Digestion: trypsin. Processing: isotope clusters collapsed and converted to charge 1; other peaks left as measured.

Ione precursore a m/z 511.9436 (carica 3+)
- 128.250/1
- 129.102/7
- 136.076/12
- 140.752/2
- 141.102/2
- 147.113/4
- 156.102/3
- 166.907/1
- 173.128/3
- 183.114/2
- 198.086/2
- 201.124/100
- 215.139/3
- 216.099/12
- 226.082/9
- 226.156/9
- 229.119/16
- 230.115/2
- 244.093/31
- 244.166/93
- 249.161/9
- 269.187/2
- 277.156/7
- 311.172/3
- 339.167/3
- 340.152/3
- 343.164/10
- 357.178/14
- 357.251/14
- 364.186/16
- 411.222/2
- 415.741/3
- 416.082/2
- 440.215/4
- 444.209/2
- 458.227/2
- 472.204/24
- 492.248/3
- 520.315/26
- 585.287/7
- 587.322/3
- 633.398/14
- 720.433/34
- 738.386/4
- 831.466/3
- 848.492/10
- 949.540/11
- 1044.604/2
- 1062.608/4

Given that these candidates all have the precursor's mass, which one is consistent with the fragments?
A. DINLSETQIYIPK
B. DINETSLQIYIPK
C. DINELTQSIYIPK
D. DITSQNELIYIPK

The peptide is DINELTQSIYIPK (C).

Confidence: confident, 99%
Identified fragments: a2 201.124, y2 244.166, y6 720.433, internal NE 244.093, y4 520.315, b4 472.204, internal SIY 364.186, b2 229.119, y5 633.398, y3 357.251, internal INE 357.178, internal QS 216.099, immonium Y 136.076, y8 949.540, b3 343.164, y7 848.492, y2-18 226.156, internal IY-28 249.161, internal NE-18 226.082, b5 585.287, y1-18 129.102, internal IY 277.156, y1 147.113, y9 1062.608, internal INE-18 339.167, y7-17 831.466, internal LT 215.139, y7-18^2 415.741, internal QSIY 492.248, internal NELT 458.227, y9-18 1044.604, internal QS-18 198.086, internal TQ 230.115, a4 444.209